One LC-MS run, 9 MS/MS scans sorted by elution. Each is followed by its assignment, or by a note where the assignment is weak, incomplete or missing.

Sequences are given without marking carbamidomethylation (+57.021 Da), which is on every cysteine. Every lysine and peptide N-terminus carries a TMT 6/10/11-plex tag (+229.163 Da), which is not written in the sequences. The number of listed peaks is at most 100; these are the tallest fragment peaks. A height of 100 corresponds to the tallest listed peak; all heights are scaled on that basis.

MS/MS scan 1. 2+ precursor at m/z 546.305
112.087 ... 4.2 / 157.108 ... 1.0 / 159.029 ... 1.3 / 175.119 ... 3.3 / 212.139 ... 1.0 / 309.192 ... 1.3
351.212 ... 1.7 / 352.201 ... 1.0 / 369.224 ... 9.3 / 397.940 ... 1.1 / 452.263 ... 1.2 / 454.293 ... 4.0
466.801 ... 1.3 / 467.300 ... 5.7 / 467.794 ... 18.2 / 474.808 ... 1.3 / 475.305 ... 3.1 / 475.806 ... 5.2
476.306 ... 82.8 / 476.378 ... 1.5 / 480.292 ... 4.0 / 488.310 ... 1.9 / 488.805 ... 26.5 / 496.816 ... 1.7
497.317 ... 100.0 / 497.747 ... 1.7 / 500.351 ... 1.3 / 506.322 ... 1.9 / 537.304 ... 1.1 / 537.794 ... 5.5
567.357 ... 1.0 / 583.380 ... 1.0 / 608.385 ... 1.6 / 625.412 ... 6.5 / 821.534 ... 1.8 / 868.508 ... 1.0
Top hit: unidentified

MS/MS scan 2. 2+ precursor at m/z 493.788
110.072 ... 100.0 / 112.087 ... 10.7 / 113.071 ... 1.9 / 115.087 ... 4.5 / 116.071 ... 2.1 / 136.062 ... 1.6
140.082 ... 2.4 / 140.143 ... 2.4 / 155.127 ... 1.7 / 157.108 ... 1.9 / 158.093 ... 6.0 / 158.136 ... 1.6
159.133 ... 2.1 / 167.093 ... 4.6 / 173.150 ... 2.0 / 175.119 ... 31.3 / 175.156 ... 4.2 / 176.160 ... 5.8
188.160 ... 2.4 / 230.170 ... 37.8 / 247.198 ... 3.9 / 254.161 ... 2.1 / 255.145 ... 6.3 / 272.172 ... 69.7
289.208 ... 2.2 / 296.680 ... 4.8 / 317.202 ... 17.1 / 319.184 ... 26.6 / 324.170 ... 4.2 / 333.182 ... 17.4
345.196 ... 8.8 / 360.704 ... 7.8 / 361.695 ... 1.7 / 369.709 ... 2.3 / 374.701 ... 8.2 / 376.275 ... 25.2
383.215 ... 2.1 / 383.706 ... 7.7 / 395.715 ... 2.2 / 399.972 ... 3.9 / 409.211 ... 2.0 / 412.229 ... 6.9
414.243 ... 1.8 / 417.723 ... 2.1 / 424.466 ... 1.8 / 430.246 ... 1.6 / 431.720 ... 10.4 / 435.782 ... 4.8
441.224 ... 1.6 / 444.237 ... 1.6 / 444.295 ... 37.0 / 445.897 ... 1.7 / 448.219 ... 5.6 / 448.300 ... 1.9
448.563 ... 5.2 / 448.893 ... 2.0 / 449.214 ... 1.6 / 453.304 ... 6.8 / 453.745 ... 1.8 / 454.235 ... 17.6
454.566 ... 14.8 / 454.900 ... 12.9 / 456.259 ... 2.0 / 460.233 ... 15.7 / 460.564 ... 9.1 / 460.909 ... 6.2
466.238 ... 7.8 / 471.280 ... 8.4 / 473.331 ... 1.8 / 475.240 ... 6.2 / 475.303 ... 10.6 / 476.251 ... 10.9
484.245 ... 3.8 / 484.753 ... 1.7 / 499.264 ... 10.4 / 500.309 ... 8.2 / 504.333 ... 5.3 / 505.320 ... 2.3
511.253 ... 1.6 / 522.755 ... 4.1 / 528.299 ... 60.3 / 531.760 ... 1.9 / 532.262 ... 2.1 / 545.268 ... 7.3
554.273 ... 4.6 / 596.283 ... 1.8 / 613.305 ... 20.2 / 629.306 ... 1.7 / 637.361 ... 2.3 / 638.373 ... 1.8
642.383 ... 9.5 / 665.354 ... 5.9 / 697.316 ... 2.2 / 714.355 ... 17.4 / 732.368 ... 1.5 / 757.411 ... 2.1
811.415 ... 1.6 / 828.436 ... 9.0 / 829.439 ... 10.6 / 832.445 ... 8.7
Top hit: no confident match

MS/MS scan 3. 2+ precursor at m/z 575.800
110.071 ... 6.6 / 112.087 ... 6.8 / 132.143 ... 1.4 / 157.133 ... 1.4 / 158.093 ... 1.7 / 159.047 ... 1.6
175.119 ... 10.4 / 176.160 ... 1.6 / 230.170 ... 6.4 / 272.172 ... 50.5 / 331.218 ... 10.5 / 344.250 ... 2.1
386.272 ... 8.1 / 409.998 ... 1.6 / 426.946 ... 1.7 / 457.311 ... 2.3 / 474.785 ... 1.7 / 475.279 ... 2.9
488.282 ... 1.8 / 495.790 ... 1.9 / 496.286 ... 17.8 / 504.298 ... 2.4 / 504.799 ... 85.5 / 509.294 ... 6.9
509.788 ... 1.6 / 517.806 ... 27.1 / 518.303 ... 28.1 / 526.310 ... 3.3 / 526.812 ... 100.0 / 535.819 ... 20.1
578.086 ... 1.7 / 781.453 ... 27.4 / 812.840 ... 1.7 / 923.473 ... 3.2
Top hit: no confident match

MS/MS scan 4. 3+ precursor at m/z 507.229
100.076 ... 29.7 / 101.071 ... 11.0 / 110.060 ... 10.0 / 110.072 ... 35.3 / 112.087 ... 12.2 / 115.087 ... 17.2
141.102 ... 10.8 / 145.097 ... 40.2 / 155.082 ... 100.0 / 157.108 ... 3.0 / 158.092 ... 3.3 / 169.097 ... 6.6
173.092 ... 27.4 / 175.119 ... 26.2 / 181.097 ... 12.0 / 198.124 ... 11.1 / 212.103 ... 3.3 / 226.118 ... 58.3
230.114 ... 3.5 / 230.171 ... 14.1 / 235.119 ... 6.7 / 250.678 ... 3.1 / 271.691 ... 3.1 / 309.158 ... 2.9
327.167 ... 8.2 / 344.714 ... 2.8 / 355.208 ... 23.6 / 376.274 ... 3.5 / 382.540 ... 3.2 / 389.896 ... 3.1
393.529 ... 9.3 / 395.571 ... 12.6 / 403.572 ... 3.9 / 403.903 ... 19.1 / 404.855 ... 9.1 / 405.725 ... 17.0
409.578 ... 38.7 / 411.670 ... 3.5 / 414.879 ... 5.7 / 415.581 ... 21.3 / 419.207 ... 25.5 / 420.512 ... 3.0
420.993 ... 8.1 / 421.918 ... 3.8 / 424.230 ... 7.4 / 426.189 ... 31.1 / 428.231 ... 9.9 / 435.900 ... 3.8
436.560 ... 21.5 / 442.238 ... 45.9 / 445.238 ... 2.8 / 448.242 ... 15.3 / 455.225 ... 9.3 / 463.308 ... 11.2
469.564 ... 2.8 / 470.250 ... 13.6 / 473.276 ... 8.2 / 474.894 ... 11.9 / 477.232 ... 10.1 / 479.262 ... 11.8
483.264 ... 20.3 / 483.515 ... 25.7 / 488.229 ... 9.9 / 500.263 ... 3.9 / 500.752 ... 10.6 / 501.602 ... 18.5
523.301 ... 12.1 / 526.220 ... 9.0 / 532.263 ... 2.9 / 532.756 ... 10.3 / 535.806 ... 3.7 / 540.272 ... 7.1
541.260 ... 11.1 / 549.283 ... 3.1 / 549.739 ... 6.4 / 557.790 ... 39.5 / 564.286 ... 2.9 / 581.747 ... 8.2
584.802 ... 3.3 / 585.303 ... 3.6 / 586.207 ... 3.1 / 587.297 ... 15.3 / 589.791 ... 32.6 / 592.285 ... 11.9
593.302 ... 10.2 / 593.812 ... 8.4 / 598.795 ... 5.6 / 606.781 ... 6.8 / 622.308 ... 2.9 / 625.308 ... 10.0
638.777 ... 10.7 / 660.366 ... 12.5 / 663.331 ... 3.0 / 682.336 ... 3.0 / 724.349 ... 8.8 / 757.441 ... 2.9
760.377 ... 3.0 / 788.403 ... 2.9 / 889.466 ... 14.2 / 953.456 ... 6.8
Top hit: no peptide assigned

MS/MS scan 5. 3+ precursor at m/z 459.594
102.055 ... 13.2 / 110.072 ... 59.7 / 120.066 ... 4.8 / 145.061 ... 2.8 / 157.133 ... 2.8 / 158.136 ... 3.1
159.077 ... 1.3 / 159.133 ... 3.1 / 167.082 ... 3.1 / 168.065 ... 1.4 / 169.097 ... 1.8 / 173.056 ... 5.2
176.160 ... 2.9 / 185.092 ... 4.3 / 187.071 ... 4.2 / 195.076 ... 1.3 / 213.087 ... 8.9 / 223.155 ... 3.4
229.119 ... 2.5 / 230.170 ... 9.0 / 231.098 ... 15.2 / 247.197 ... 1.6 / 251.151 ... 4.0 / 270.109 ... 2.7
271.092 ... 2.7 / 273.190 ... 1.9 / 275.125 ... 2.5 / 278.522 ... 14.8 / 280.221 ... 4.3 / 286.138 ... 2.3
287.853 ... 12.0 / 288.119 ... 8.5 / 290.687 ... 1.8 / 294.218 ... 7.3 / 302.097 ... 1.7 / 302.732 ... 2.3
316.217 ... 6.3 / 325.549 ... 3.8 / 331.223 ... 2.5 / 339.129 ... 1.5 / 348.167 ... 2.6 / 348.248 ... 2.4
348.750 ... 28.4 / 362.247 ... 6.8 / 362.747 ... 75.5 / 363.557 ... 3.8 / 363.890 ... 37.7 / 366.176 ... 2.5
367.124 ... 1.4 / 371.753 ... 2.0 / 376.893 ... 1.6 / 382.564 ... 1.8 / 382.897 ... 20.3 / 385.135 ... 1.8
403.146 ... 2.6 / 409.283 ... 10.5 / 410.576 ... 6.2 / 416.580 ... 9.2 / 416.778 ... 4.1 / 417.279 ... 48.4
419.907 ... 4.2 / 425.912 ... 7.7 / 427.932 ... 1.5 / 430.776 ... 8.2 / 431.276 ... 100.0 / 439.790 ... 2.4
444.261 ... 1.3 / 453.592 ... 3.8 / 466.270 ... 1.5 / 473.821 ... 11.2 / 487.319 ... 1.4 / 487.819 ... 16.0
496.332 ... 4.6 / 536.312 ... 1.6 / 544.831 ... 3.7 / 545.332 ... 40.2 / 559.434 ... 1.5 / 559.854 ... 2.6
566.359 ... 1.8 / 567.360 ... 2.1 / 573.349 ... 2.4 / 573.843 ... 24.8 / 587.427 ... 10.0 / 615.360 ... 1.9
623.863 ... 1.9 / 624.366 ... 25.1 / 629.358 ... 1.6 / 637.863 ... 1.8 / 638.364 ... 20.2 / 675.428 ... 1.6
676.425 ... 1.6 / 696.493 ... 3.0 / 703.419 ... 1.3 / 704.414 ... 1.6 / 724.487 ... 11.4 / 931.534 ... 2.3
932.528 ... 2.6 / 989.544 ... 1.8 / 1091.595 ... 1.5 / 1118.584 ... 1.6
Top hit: no peptide assigned

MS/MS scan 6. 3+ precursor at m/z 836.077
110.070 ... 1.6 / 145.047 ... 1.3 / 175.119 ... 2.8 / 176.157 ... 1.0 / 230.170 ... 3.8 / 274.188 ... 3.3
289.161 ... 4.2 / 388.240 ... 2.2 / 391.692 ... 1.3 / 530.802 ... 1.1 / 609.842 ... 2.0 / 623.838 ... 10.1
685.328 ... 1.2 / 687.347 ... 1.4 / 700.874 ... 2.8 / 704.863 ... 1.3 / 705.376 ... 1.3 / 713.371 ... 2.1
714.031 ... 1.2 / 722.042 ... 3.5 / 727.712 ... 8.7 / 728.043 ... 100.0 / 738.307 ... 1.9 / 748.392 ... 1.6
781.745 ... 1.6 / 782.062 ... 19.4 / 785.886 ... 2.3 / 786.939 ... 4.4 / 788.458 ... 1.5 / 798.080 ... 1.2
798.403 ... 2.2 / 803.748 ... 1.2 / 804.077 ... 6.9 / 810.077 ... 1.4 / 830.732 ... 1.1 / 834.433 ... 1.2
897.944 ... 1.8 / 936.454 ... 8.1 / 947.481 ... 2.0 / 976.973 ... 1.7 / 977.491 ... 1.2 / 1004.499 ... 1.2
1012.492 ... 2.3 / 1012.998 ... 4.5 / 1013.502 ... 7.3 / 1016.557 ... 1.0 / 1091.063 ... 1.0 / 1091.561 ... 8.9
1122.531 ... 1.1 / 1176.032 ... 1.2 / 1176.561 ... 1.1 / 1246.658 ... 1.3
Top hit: no confident match

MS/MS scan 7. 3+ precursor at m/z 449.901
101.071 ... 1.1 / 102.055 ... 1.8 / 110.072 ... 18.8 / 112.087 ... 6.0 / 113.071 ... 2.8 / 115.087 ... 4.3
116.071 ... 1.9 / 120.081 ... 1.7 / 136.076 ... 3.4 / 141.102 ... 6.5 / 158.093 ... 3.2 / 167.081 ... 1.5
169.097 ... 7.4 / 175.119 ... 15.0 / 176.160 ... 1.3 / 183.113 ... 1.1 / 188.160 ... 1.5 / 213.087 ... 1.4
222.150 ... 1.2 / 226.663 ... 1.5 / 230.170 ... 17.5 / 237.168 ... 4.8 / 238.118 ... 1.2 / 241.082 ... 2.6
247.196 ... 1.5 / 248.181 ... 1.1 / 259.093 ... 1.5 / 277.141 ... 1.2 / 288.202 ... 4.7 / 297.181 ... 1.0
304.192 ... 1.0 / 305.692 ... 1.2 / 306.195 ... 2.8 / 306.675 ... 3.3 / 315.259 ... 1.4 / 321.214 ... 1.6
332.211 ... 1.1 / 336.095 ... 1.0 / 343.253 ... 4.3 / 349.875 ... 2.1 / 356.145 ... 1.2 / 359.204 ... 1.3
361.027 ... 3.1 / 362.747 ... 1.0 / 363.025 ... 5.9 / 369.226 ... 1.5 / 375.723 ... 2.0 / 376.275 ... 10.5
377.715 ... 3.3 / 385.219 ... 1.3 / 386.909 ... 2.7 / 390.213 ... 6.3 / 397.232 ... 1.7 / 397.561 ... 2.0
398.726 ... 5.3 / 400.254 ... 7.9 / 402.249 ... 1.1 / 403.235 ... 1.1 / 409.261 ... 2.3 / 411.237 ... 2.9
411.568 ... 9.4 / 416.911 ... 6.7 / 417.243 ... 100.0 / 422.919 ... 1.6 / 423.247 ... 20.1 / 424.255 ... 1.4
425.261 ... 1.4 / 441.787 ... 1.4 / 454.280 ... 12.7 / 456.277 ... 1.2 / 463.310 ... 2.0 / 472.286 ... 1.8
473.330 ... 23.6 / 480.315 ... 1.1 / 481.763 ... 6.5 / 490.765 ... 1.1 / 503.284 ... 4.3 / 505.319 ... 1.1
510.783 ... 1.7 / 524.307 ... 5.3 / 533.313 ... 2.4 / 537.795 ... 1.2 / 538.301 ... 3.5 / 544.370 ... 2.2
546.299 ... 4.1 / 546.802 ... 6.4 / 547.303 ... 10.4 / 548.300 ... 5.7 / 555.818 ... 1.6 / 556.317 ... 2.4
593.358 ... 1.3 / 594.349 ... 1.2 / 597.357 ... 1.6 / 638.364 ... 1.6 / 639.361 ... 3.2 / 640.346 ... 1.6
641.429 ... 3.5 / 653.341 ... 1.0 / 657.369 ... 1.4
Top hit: LCHRPS[+79.9663]LR [favoured, 75%]
Ion assignments: 175.119 [y1 +R] | 288.202 [y2 +L] | 343.253 [b1 +L] | 503.284 [b2 +C] | 640.346 [b3 +H] | 398.726 [b4++ +R] | 158.093 [y1-NH3] | 454.280 [y4-H3PO4] | 305.692 [y5-H3PO4++] | 390.213 [b4-NH3++] | 481.763 [b6-H3PO4++] | 538.301 [b7-H3PO4++] | 315.259 [a1] | 417.243 [parent-H3PO4+++] | 110.072 [imm. H] | 112.087 [imm. R-NH3] | 230.170 [tag ion]

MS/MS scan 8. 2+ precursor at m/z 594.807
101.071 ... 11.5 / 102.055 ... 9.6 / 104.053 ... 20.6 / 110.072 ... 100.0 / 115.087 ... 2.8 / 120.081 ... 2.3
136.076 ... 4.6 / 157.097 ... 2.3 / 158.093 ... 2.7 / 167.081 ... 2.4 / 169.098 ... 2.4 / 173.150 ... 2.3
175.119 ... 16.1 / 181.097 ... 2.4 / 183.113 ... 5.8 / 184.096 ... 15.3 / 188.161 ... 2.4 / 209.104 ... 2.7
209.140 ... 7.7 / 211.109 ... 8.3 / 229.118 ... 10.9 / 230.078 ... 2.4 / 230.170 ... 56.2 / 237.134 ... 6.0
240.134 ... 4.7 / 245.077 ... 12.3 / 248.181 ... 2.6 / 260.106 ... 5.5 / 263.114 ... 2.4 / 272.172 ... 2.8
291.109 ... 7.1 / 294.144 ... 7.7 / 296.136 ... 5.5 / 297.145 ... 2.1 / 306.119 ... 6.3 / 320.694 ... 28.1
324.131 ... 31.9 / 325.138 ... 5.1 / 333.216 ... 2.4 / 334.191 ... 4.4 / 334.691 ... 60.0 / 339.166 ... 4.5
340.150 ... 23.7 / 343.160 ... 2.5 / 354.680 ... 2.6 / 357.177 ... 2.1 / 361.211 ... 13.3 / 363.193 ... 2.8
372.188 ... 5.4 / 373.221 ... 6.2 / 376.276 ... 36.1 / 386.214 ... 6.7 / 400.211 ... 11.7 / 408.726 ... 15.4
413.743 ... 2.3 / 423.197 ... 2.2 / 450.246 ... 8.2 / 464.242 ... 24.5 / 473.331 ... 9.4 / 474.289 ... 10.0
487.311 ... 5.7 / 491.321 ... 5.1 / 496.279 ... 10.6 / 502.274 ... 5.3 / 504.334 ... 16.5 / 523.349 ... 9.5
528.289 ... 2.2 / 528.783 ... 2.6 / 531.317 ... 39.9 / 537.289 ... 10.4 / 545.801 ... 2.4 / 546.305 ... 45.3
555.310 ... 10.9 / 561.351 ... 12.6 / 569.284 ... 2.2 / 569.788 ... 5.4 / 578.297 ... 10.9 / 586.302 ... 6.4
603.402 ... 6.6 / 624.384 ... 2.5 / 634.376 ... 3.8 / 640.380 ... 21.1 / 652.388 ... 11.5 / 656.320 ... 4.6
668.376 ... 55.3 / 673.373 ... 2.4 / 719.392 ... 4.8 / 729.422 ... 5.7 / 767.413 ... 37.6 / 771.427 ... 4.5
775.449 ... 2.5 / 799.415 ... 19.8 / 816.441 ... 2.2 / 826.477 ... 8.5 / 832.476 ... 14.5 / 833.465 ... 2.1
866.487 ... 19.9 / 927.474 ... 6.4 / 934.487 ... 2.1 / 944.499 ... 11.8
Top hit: none found

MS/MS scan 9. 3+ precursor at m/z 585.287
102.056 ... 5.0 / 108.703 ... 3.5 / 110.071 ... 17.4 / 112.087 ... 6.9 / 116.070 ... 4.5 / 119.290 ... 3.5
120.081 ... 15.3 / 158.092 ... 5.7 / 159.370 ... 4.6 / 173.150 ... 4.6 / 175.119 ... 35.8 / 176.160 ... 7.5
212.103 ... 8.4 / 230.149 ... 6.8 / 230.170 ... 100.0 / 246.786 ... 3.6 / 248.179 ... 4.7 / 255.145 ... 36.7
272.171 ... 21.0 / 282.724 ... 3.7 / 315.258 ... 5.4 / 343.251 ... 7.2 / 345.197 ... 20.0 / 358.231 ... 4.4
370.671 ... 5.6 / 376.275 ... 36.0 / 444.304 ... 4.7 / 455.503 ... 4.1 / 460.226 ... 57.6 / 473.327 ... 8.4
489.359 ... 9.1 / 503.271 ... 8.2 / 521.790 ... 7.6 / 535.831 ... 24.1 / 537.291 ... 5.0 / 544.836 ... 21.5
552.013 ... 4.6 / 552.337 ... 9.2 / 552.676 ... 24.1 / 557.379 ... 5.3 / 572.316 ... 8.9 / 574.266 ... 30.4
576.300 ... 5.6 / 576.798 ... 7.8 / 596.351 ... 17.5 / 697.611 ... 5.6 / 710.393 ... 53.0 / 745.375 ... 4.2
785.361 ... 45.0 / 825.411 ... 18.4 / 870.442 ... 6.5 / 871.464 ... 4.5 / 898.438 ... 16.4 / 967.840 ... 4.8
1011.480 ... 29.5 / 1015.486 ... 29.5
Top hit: none found

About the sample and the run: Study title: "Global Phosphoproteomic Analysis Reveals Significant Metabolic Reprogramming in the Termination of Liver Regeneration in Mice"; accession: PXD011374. The material is from Mus musculus. The sample: material: liver; extract: phosphopeptides (IMAC enrichment). Proteolysis: trypsin. Spectra were acquired by HCD fragmentation; the instrument was Q Exactive Plus.